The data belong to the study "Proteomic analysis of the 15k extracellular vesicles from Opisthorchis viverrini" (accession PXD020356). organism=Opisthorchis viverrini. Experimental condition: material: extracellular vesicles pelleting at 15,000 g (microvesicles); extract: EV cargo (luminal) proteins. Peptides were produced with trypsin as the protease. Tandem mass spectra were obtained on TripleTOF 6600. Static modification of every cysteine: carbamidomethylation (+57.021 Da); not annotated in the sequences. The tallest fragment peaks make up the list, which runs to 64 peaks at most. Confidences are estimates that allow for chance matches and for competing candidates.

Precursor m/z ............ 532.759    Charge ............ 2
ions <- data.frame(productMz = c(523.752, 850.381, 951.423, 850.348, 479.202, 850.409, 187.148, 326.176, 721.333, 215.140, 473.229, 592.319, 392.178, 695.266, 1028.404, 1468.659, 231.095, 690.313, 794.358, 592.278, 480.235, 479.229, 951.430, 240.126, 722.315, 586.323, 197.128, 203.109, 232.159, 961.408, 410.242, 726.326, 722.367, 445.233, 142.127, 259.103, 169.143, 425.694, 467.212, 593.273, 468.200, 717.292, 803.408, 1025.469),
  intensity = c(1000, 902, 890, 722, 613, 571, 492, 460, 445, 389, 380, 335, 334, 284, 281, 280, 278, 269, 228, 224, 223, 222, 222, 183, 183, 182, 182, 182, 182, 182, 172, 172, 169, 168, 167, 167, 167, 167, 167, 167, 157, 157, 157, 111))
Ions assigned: {"y3": 392.178, "y4": 479.202, "y5": 592.278, "y6": 721.333, "y7": 850.381, "y7^2": 425.694, "y8": 951.423, "b2": 215.140, "b4": 473.229, "b5": 586.323, "y8-18^2": 467.212, "b2-18": 197.128, "b3-18": 326.176, "a2": 187.148, "a4": 445.233, "prec-18^2": 523.752}
Proposed peptide: LTEELSCGR
Probability: 0.99
Alternative assignments: none
Molecular formula: C42H73N13O17S | Matched intensity: 51% | Cleavages seen: 6 of 8 | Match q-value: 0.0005 | Observed mass: 1063.503 Da | Order not shown by the fragments: C7-R9